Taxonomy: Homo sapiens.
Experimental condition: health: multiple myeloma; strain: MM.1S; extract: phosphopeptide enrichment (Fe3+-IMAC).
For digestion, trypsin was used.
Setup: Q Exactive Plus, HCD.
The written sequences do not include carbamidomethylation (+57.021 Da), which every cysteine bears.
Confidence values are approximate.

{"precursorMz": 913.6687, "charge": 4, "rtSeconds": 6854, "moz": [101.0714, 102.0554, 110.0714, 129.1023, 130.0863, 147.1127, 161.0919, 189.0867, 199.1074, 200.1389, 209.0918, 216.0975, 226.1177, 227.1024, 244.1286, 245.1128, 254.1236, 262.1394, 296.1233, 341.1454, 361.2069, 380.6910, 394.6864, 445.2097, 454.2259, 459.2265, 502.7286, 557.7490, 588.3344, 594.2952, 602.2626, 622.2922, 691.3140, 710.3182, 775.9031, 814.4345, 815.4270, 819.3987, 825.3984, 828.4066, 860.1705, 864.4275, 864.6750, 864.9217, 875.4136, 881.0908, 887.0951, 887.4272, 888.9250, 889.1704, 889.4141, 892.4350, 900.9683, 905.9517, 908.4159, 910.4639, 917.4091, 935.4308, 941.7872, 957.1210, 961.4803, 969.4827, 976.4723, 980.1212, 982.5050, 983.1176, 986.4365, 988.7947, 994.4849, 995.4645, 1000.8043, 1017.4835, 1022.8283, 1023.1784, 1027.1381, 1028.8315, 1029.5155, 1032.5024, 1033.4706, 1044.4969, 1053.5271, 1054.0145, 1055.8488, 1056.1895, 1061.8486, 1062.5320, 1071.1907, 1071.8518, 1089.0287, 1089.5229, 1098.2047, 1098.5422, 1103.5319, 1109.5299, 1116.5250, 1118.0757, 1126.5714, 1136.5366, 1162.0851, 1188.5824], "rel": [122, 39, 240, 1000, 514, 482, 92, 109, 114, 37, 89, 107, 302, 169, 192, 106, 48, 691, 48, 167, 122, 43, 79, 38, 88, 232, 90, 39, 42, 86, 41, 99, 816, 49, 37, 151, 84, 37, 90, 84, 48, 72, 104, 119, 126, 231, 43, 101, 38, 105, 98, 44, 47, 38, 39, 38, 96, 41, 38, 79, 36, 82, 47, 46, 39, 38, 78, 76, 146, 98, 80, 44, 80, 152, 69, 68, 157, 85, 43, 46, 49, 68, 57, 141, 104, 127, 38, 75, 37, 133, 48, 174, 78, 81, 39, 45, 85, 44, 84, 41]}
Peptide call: TSNRYS(ph)PESQAQSVHHQRPGSRVS(ph)PENLVDK picked at isotope +1
Chance of being right: 0.75
Other contenders: TSNRYS(ph)PESQAQSVHHQRPGS(ph)RVSPENLVDK picked at isotope +1 (0.10); TSNRYS(ph)PESQAQS(ph)VHHQRPGSRVSPENLVDK picked at isotope +1 (0.05)
Localization is not certain.
Organism: Homo sapiens
Peak labels (first sequence): 101.0714 [imm. Q], 102.0554 [imm. E], 110.0714 [imm. H], 129.1023 [y1-H2O], 130.0863 [y1-NH3], 147.1127 [y1], 161.0919 [a2], 189.0867 [b2], 244.1286 [y2-H2O], 245.1128 [y2-NH3], 262.1394 [y2], 341.1454 [internal PEN], 361.2069 [y3], 394.6864 [b7-H3PO4(2+)], 454.2259 [internal PENL], 459.2265 [b4], 502.7286 [b9-H3PO4(2+)], 588.3344 [y5], 594.2952 [a5], 622.2922 [b5], 691.3140 [b6-H3PO4], 814.4345 [y7], 888.9250 [prec-H3PO4(4+)], 889.1704 [prec-H3PO4(4+) isotope], 889.4141 [prec-H3PO4(4+) 2nd isotope], 900.9683 [y16-H3PO4(2+)], 917.4091 [b8-H3PO4]